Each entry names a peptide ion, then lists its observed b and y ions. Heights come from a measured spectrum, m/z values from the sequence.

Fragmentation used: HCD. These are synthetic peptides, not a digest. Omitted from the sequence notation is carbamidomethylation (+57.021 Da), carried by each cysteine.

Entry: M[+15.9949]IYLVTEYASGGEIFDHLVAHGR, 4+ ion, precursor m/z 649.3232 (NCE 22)
747.876 : 100 "y14²⁺"
704.360 : 44 "y13²⁺"
783.395 : 40 "y15²⁺"
866.433 : 29 "b7"
675.849 : 20 "y12²⁺"
864.926 : 16 "y16²⁺"
498.920 : 13 "y14³⁺"
636.343 : 9 "b5"
1029.496 : 9 "b8"
522.599 : 8 "y15³⁺"
576.953 : 6 "y16³⁺"
526.275 : 5 "y9²⁺"
737.390 : 5 "b6"
778.722 : 5 "y21³⁺"
261.127 : 4 "b2"
647.339 : 3 "y11²⁺"
175.119 : 2 "y1"
537.274 : 2 "b4"
582.817 : 2 "y10²⁺"
653.650 : 2 "y18³⁺"
686.673 : 2 "y19³⁺"
929.448 : 2 "y17²⁺"
979.971 : 2 "y18²⁺"
424.190 : 1 "b3"

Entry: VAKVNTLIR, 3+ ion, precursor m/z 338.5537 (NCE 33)
715.446 : 100 "y6"
175.119 : 87 "y1"
616.378 : 52 "y5"
288.203 : 31 "y2"
401.287 : 18 "y3"
502.335 : 16 "y4"
422.274 : 8 "y7²⁺"
299.208 : 6 "b3"
171.113 : 5 "b2"
398.276 : 3 "b4"

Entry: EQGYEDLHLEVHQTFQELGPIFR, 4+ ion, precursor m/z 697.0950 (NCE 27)
589.346 : 100 "y5"
843.424 : 61 "y21³⁺"
532.324 : 42 "y4"
702.430 : 30 "y6"
266.666 : 28 "y4²⁺"
913.921 : 18 "b15²⁺"
258.108 : 15 "b2"
295.176 : 15 "y5²⁺"
770.062 : 12 "y19³⁺"
959.531 : 12 "y8"
322.187 : 9 "y2"
435.271 : 8 "y3"
907.483 : 8 "y15²⁺"
824.417 : 7 "y20³⁺"
175.119 : 6 "y1"
1207.647 : 6 "y10"
351.719 : 5 "y6²⁺"
850.941 : 5 "y14²⁺"
1042.471 : 5 "b17²⁺"
1106.599 : 5 "y9"
651.011 : 4 "y16³⁺"
688.706 : 4 "y17³⁺"
976.013 : 4 "y16²⁺"
668.356 : 3 "y11²⁺"
736.886 : 3 "y12²⁺"
786.420 : 3 "y13²⁺"
480.269 : 2 "y8²⁺"
609.616 : 2 "b15³⁺"
725.833 : 2 "b12²⁺"
727.048 : 2 "y18³⁺"
977.950 : 2 "b16²⁺"
1127.524 : 2 "b19²⁺"
789.863 : 1 "b13²⁺"
1154.590 : 1 "y19²⁺"

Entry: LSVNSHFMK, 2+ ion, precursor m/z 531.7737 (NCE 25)
475.232 : 100 "y8²⁺"
431.716 : 86 "y7²⁺"
763.356 : 84 "y6"
862.424 : 82 "y7"
949.456 : 71 "y8"
147.113 : 64 "y1"
201.123 : 62 "b2"
649.313 : 32 "y5"
278.153 : 21 "y2"
916.435 : 18 "b8"
425.222 : 15 "y3"
562.281 : 11 "y4"
785.394 : 11 "b7"
638.326 : 10 "b6"
382.181 : 7 "y6²⁺"
414.235 : 7 "b4"
501.267 : 4 "b5"

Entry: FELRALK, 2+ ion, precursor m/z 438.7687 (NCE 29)
600.419 : 100 "y5"
729.462 : 67 "y6"
730.425 : 64 "b6"
147.113 : 48 "y1"
277.118 : 34 "b2"
617.341 : 26 "b5"
300.713 : 15 "y5²⁺"
487.335 : 12 "y4"
546.303 : 9 "b4"
365.235 : 7 "y6²⁺"
260.197 : 6 "y2"
309.174 : 5 "b5²⁺"
331.234 : 4 "y3"
390.202 : 1 "b3"